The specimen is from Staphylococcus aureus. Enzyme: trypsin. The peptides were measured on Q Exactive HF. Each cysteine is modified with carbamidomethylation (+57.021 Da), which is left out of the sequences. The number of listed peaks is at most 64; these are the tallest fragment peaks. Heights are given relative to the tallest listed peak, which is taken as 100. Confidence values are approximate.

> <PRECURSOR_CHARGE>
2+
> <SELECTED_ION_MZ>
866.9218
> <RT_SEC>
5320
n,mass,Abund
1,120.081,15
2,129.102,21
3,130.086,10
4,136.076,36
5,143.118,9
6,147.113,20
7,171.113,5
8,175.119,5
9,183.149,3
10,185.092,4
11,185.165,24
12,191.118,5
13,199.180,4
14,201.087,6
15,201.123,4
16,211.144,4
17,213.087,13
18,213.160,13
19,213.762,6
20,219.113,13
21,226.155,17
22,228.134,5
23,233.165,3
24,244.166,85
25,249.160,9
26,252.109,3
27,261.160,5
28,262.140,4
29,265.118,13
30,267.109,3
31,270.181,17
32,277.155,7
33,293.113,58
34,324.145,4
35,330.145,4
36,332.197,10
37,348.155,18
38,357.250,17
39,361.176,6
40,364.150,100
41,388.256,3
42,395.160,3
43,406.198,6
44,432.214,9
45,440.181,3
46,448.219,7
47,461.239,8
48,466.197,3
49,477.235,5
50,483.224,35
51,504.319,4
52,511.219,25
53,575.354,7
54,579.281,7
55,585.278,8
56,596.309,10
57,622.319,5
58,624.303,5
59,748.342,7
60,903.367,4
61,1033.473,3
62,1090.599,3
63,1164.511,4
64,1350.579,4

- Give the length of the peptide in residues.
  Residues: 15.

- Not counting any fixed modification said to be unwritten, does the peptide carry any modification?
  No, there is none to report.

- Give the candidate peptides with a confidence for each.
  VIGIGEMGLDYHWDK - 99%

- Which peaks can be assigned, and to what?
  129.102: y1-H2O, 130.086: y1-NH3, 136.076: Y immonium, 147.113: y1, 185.165: a2, 213.160: b2, 262.140: y2, 270.181: b3, 448.219: y3, 585.278: y4, 748.342: y5, 1033.473: y8, 1164.511: y9, 1350.579: y11